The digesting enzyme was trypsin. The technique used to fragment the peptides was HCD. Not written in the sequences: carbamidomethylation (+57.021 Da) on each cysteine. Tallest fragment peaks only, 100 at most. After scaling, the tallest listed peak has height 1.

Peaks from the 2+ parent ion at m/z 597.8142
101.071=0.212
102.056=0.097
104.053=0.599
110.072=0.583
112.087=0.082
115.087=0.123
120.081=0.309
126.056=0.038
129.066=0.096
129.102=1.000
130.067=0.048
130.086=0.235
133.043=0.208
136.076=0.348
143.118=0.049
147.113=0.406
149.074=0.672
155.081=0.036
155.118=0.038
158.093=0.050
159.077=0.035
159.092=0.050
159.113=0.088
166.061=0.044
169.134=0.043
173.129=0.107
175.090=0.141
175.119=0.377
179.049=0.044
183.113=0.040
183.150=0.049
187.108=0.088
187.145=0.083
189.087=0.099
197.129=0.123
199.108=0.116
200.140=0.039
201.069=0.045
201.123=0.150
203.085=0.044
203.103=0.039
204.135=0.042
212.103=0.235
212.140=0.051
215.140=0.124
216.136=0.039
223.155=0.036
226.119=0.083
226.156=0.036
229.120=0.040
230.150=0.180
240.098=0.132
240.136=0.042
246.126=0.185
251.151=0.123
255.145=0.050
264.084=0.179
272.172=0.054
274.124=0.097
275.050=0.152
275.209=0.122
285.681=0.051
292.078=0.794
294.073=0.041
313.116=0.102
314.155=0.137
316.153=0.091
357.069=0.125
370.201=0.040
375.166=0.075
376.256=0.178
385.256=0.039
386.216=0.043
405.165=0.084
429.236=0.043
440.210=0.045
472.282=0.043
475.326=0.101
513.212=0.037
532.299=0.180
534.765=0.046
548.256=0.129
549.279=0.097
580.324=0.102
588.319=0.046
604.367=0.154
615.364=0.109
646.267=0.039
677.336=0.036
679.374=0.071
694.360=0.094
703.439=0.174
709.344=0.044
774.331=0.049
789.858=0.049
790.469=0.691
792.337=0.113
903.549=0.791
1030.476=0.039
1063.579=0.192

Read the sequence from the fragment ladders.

Given a precursor m/z of 597.8142 and a charge of 2+, the neutral mass equals 1193.614 Da.

The y ions, taken from the C-terminus, build up from water plus a proton (19.018):
y1 147.113: +128.095 = K
y2 275.209: +128.096 = K
y3 376.256: +101.047 = T
y4 475.326: +99.070 = V
y5 604.367: +129.041 = E
y6 703.439: +99.072 = V
y7 790.469: +87.030 = S
y8 903.549: +113.080 = L/I
y9 1063.579: +160.030 = C(+57.02)
Mass difference, last y ion to MH+: 131.04 = M

Take a proton (1.007) as the start and read the b series from the N-terminus:
b2 292.078: +291.071 = a mass that would fit C(+57.02) + M
b3 405.165: +113.087 = L/I

The matched sequence, MCLSVEVTKK, has a theoretical mass of 1193.615 Da. The masses do not tell L from I, so that choice is not read from the ladders.

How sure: 0.99
Peak labels: 102.056 E immonium, 104.053 M immonium, 129.102 y1-H2O+, 130.086 y1-NH3+, 133.043 C(cam) immonium, 147.113 y1+, 264.084 a2+, 275.209 y2+, 292.078 b2+, 316.153 SVE internal, 376.256 y3+, 405.165 b3+, 429.236 LSVE internal, 475.326 y4+, 532.299 y9++, 604.367 y5+, 703.439 y6+, 790.469 y7+, 903.549 y8+, 1063.579 y9+